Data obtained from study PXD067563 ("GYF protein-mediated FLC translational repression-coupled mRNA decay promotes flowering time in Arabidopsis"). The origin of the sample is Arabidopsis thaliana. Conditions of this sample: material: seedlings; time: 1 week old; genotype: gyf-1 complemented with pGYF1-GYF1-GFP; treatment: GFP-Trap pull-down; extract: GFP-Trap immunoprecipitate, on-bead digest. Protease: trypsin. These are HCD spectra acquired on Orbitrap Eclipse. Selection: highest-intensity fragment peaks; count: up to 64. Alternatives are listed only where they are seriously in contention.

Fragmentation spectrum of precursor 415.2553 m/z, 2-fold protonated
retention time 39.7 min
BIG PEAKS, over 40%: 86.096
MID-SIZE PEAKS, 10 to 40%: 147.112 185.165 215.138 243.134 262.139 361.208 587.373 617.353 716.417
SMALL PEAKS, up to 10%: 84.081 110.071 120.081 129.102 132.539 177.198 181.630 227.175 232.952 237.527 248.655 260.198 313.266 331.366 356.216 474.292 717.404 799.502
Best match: IELLVDK, 0.75; alternatively LELLVDK, 0.25
Measured neutral mass: 828.496 Da
Peak assignments for the first candidate: 86.096 -> immonium L/I, 215.138 -> a2, 243.134 -> b2, 147.112 -> y1, 716.417 -> y6, 262.139 -> y2, 361.208 -> y3, 587.373 -> y5, 474.292 -> y4, 227.175 -> LL internal, 356.216 -> b3, 129.102 -> y1-H2O, 84.081 -> immonium K-NH3